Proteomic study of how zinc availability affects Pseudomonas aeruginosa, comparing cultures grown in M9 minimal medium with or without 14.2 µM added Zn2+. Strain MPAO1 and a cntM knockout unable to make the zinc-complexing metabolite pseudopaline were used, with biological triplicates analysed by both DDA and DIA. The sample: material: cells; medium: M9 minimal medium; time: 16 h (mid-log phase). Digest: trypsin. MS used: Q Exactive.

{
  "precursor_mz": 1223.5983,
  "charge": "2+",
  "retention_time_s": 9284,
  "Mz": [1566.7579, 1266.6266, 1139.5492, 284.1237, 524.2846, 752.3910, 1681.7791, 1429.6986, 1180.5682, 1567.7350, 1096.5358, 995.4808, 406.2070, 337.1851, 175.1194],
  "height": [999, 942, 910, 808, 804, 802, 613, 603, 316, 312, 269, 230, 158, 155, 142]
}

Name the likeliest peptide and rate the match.
PAPADLSIDHYGLTGADLDTTFR (prob. 0.99)

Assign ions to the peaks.
ion	m/z
y1	175.1194
internal PAD	284.1237
b4	337.1851
y3-NH3	406.2070
y4	524.2846
y6	752.3910
y9	995.4808
y10	1096.5358
y21^2	1139.5492
b11	1180.5682
y12	1266.6266
y13	1429.6986
y14	1566.7579
y15	1681.7791

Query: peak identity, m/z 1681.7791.
The ion y15 accounts for m/z 1681.7791: the last 15 residues (DHYGLTGADLDTTFR), charge 1+.

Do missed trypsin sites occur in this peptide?
No.

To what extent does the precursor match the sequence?
The expected m/z is 1223.5979, making the error +0.3 ppm.